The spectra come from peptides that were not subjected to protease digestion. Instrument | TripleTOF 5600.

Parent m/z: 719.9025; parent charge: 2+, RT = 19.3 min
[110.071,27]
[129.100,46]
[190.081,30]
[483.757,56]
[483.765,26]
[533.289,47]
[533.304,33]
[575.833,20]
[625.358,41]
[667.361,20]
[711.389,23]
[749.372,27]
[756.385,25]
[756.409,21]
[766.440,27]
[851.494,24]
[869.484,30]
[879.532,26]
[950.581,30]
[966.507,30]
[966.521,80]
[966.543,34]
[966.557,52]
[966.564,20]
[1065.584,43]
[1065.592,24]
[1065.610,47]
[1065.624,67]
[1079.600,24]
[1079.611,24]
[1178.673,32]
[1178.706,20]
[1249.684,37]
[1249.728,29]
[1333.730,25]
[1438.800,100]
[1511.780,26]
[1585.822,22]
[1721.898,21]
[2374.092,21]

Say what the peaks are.
y9 2+ at 483.757, b9 2+ at 533.289, b9 at 1065.584, b11 2+ at 625.358, b11 at 1249.684, b10 at 1178.673, y9 at 966.507, b8 at 950.581, y2 at 190.081, immonium H at 110.071, b6 at 766.440, b7 at 879.532, parent-NH3 2+ at 711.389, internal-PLYRH at 667.361

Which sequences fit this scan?
VPLYRHIADLAGN
Conf.: very high, 99%
Other candidates: none close

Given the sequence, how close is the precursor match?
Referenced to the computed m/z of 719.8937, the error is +12.2 ppm.

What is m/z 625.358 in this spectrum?
m/z 625.358 is b11 2+: the first 11 residues (VPLYRHIADLA), charge 2+.